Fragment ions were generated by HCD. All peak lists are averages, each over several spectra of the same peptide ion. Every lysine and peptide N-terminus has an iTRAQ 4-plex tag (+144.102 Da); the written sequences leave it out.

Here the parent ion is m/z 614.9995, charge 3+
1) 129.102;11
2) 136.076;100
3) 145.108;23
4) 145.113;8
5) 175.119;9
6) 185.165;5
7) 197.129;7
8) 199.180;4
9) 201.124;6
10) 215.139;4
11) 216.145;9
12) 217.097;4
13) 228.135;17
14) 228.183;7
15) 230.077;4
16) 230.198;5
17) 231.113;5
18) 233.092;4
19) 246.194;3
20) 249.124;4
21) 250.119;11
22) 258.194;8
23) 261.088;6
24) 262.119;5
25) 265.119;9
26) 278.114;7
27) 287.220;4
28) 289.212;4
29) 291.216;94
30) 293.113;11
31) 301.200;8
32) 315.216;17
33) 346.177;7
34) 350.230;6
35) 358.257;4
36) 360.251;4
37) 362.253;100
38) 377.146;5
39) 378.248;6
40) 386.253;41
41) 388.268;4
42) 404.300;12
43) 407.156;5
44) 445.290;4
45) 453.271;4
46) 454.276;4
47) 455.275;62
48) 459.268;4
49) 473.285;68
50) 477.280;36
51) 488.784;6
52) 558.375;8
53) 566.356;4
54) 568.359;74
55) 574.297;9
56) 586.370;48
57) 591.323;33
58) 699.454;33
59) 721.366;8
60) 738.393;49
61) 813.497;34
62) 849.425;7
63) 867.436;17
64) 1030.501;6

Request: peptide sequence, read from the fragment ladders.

Charge 3+ and m/z 614.9995 put the neutral mass of the precursor at 1841.977 Da.

From a start of water plus a proton (19.018), the y ions read from the C-terminal end:
y1 291.216: +272.198 = K(+144.10)
y2 362.253: +71.037 = A
y3 477.280: +115.027 = D
y4 591.323: +114.043 = N
y5 738.393: +147.070 = F
y6 867.436: +129.043 = E
y7 1030.501: +163.065 = Y
Remaining mass between the last y ion and MH+: 812.48 = a stretch that the mass alone does not identify

The b series goes from the N-terminus, and its starting value is a proton (1.007):
b1 216.145: +215.138 = A with the terminal +144.10
b2 315.216: +99.071 = V
b3 386.253: +71.037 = A
b4 473.285: +87.032 = S
b5 586.370: +113.085 = L/I
b6 699.454: +113.084 = L/I
b7 813.497: +114.043 = N

Peptide match AVASILNYEFNDAK; calc. mass 1841.977 Da. The ladders do not distinguish L from I.

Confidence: 99%
Fragment assignments: 136.076 immonium Y, 145.108 tag ion, 201.124 int SI, 216.145 b1, 228.135 int LN, 230.077 int ND, 250.119 int NY-28, 262.119 int FN, 265.119 int YE-28, 278.114 int NY, 287.220 a2, 291.216 y1, 293.113 int YE, 315.216 b2, 358.257 a3, 362.253 y2, 377.146 int FND, 386.253 b3, 407.156 int NYE, 445.290 a4, 455.275 b4-18, 459.268 y3-18, 473.285 b4, 477.280 y3, 558.375 a5, 568.359 b5-18, 574.297 y4-17, 586.370 b5, 591.323 y4, 699.454 b6, 721.366 y5-17, 738.393 y5, 813.497 b7, 849.425 y6-18, 867.436 y6, 1030.501 y7